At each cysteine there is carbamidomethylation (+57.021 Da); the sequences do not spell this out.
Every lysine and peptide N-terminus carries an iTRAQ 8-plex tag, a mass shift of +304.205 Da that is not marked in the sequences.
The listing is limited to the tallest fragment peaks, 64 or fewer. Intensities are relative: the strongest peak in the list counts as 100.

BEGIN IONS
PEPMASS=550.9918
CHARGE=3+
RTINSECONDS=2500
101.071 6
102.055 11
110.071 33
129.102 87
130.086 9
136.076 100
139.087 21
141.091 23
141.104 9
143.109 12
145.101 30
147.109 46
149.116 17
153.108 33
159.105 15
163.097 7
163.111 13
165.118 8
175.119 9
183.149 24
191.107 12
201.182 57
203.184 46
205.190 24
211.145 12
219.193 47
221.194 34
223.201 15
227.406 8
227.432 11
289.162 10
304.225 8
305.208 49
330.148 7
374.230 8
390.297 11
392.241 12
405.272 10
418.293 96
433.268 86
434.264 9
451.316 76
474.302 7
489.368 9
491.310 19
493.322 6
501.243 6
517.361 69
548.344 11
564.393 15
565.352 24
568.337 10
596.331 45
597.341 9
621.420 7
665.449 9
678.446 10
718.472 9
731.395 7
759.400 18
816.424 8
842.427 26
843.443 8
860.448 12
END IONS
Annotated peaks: 451.316 -> y(1)+ +K; 565.352 -> y(2)+ +N; 678.446 -> y(3)+ +L; 433.268 -> b(1)+ +Q; 596.331 -> b(2)+ +Y; 759.400 -> b(3)+ +Y; 860.448 -> b(4)+ +T; 548.344 -> y(2)-NH3+; 842.427 -> b(4)-H2O+; 405.272 -> a(1)+; 568.337 -> a(2)+; 731.395 -> a(3)+; 101.071 -> Q immonium; 136.076 -> Y immonium; 305.208 -> intact tag
Top candidate: QYYTLLNK (prob. 0.99)
Chemical formula: C63[13C]14H123N17[15N]2O20
Calculated monoisotopic mass: 1649.9602 Da
Mass error: -4.0 ppm
Explained intensity: 32%
Protein match: Ras GTPase-activating protein-binding protein 2 (G3BP2, A0A452EIC9)
Protein positions: 18-25
Order not shown by the fragments: none

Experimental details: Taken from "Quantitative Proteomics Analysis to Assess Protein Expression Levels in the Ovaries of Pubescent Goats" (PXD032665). Species of origin: Capra hircus. Sample conditions: strain: Anhui white goat; material: ovary; itraq mix: prepubertal and pubertal ovaries. The digestion used trypsin. Measured on Q Exactive HF.